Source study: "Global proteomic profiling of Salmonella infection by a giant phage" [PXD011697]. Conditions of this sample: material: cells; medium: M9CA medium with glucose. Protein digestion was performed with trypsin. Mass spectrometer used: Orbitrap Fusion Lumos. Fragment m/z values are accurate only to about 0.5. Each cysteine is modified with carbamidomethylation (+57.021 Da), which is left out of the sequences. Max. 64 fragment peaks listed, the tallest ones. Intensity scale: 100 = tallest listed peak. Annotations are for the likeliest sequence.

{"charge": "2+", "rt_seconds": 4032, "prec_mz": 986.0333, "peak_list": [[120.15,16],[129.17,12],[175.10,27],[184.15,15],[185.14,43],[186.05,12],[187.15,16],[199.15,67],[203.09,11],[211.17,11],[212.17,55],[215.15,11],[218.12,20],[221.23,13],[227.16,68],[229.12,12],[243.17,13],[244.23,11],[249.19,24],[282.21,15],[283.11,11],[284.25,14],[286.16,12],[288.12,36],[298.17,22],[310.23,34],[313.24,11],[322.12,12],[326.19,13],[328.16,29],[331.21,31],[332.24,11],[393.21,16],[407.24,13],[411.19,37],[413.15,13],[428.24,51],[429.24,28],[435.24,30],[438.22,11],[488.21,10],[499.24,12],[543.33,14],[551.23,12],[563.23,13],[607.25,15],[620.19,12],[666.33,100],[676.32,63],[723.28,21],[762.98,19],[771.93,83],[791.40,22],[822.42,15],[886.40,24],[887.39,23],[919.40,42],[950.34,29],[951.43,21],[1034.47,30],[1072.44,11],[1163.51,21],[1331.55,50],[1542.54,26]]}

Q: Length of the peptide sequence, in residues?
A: The peptide has 17 residues.

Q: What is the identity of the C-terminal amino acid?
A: R = arginine.

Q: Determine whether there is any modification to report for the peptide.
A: No modifications to list.

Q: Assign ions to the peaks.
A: {"120.15": "immonium F", "175.10": "y1", "199.15": "a2", "227.16": "b2", "310.23": "b3-H2O", "322.12": "y2", "328.16": "b3", "411.19": "b4-H2O", "429.24": "b4", "435.24": "y3", "563.23": "y4", "666.33": "y11++", "676.32": "y5", "723.28": "y12++", "762.98": "y13-H2O++", "771.93": "y13++", "791.40": "y6", "822.42": "y14++", "919.40": "y7", "1034.47": "y8", "1163.51": "y9", "1331.55": "y11"}

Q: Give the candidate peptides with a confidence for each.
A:
#1 LLTTPNPAEDKDLQLFR, probability 99%

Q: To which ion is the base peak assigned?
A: m/z 666.33 is y11++: the last 11 residues (PAEDKDLQLFR), charge 2+.